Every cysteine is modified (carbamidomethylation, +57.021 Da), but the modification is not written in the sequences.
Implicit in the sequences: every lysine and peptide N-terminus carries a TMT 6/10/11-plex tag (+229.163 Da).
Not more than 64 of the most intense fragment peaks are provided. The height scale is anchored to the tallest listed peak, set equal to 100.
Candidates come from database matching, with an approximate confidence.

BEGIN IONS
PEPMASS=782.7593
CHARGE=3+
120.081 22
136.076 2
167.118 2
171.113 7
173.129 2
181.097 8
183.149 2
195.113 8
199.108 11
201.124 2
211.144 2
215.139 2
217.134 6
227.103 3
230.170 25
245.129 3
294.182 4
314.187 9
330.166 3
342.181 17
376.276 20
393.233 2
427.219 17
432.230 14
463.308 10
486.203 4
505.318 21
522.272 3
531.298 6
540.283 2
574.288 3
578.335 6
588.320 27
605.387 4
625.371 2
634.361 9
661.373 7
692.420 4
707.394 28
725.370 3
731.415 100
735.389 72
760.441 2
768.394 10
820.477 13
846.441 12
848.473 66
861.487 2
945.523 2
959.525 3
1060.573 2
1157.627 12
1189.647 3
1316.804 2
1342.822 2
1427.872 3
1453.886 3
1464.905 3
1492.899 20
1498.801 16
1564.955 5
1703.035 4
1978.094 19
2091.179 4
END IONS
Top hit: SDVGFLPPFPTLDPEEK
ID confidence: near certain
Modifications: only the fixed ones
Error: +0.0 ppm
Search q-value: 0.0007
Taxon: Homo sapiens
Neutral mass: 2345.256 Da
Stretches of unproven order: S1-D2, P8-F9
Fragment ions: immonium F at 120.081, internal PP-CO at 167.118, internal PT-CO at 171.113, internal PT-H2O at 181.097, internal LP-CO at 183.149, internal PP at 195.113, internal PT at 199.108, internal LP at 211.144, internal TL at 215.139, internal PF-CO at 217.134, internal PE at 227.103, cleaved tag at 230.170, internal PF at 245.129, internal TLD at 330.166, internal PPF at 342.181, y1 at 376.276, internal PTLD at 427.219, b2 at 432.230, y2 at 505.318, y7-NH3++ at 522.272, b3 at 531.298, internal PPFPT at 540.283, b4 at 588.320, y3 at 634.361, a5 at 707.394, y4 at 731.415, b5 at 735.389, a6 at 820.477, y5 at 846.441, b6 at 848.473, b7 at 945.523, y6 at 959.525, y7 at 1060.573, y8 at 1157.627, b9 at 1189.647, y11 at 1498.801

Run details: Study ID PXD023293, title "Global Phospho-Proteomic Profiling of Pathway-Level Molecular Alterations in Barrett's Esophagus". The sample was prepared from Homo sapiens. Conditions of this sample: material: esophageal biopsy; multiplexed: Barrett's esophagus, paired adjacent normal and non-Barrett's control biopsies. The protein sample was treated with trypsin for digestion. Tandem mass spectra were obtained on Q Exactive HF-X. These are deconvoluted peaks, so an ion of higher charge, the precursor included, can appear at its 1+ m/z.